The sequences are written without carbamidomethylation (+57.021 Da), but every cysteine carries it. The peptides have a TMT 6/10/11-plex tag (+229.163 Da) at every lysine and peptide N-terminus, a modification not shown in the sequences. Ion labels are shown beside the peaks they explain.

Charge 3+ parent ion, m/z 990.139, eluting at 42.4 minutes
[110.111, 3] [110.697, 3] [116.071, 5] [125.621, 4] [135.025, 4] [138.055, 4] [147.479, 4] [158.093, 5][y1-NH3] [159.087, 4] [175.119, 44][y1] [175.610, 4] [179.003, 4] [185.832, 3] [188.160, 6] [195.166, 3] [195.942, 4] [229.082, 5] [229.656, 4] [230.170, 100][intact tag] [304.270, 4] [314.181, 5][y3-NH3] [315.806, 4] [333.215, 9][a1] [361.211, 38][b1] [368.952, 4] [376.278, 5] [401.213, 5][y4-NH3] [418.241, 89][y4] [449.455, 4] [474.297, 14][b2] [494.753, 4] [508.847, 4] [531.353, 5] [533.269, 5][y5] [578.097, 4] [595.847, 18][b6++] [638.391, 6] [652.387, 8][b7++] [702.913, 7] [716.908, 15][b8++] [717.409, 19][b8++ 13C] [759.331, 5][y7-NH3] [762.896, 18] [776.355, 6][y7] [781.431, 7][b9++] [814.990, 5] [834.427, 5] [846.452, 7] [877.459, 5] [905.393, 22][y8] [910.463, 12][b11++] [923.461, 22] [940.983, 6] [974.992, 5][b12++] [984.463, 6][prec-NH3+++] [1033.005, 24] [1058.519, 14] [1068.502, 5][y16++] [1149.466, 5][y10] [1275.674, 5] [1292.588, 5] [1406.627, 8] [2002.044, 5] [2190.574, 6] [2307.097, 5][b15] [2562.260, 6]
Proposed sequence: MLTEEKIEEEEEDENEDSGVR
Confidence: secure
Alternatives: none
Mods: only the fixed ones | Explained intensity: 64% | Bond coverage: 15 of 20 | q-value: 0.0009 | Stretches of unproven order: T3-E5, S18-V20

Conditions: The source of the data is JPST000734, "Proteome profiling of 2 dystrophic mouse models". The material is from Mus musculus. Conditions of this sample: strain: C57BL/6 background; material: tibialis anterior muscle; health: mixed: healthy and Duchenne muscular dystrophy models; multiplexed genotypes: wild type, mdx, mdx52 (3 mice each); fraction: IEF fraction 08. Enzymatic digestion was performed using trypsin. Spectra were recorded on Q Exactive using HCD fragmentation.